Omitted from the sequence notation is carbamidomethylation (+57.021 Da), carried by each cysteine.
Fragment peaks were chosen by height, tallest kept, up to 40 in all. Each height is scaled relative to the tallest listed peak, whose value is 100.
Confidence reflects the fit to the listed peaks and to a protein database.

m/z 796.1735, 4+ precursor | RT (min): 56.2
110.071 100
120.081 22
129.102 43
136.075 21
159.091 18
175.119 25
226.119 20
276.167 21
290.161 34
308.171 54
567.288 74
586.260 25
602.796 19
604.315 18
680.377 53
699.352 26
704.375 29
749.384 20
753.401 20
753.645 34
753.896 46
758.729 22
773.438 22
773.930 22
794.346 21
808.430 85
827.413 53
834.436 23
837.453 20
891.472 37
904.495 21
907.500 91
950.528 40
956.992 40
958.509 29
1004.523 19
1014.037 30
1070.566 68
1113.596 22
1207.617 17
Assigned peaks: [(175.119, "y1"), (567.288, "y5"), (680.377, "y6"), (808.430, "y7"), (907.500, "y8"), (1070.566, "y9"), (1207.617, "y10"), (604.315, "y10^2"), (891.472, "y15^2"), (956.992, "y16^2"), (1113.596, "y19^2"), (958.509, "y24^3"), (753.401, "y25^4"), (308.171, "b3"), (586.260, "b5"), (699.352, "b6"), (827.413, "b7"), (704.375, "b18^3"), (758.729, "b19^3"), (834.436, "b21^3"), (1004.523, "y17-H2O^2"), (290.161, "b3-H2O"), (110.071, "H immonium"), (120.081, "F immonium"), (136.075, "Y immonium"), (753.645, "y25^4 isotope"), (753.896, "y25^4 2nd isotope")]
Proposed sequence: GLHYDIQKSLLMKIDAFHYVQLGTAYR at M+1
Est. probability: 90%
PTMs: none; Calculated monoisotopic mass: 3179.6590 Da; Explained intensity: 77%; Species: Homo sapiens; Precursor neutral mass: 3180.665 Da (M+1 peak)

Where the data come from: This sample is of Homo sapiens origin. enzyme=trypsin. The fragmentation method was HCD.